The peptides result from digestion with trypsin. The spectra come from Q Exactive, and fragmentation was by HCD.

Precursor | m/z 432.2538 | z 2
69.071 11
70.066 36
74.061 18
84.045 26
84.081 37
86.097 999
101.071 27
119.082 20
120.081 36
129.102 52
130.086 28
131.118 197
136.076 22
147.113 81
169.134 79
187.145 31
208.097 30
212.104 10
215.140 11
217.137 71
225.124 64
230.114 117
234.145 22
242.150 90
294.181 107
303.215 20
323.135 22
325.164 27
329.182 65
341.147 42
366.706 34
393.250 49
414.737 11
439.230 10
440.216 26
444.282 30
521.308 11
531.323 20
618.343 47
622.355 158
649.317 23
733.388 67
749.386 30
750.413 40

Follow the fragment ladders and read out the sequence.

Precursor m/z 432.2538, charge 2+, neutral mass 862.493 Da.

y series | from C-terminus | start H2O + H+ (19.018):
y1 147.113: +128.095 = K
y2 294.181: +147.068 = F
y3 393.250: +99.069 = V
y4 521.308: +128.058 = Q
y5 622.355: +101.047 = T
y6 750.413: +128.058 = Q
Spacing between the final y ion and MH+: 113.09 = L/I

With a calculated mass of 862.491 Da, LQTQVFK is the matched peptide. Note that the steps do not separate L from I.

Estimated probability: 0.99
Assigned peaks: 86.097 = imm. L/I, 622.355 = y5, 230.114 = internal QT, 294.181 = y2, 242.150 = b2, 147.113 = y1, 733.388 = y6-NH3, 329.182 = internal TQV, 225.124 = b2-NH3, 129.102 = y1-H2O, 393.250 = y3, 750.413 = y6, 84.081 = imm. K-NH3, 120.081 = imm. F, 366.706 = y6-H2O(2+), 130.086 = y1-NH3, 101.071 = imm. Q, 84.045 = imm. Q-NH3, 74.061 = imm. T, 521.308 = y4, 212.104 = internal QT-H2O